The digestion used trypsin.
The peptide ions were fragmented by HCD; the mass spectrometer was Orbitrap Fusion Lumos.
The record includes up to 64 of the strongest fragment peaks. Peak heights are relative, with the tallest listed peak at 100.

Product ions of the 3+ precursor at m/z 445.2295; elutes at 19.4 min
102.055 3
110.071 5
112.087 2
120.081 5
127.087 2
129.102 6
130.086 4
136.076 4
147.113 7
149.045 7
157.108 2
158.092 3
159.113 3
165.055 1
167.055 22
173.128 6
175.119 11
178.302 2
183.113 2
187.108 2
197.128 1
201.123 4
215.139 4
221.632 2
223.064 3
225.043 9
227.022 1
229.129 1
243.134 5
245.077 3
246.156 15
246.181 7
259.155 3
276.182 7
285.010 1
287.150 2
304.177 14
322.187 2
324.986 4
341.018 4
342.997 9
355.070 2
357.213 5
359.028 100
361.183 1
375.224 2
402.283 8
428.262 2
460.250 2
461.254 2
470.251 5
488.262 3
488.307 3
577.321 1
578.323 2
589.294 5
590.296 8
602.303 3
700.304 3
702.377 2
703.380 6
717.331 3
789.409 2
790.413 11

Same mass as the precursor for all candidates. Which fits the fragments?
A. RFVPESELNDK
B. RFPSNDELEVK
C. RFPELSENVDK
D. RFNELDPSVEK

Candidate B. A count of matched b and y ions gives 3 for A, 9 for B, 4 for C and 4 for D.

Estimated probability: 99%
Marked peaks:
102.055 → imm(E)
112.087 → imm(R-NH3)
120.081 → imm(F)
129.102 → y1-H2O
130.086 → y1-NH3
147.113 → y1
246.181 → y2
276.182 → a2
287.150 → b2-NH3
304.177 → b2
357.213 → y3-H2O
375.224 → y3
470.251 → b4-H2O
488.262 → b4
488.307 → y4
589.294 → y10 2+
602.303 → b5
700.304 → b6-NH3
717.331 → b6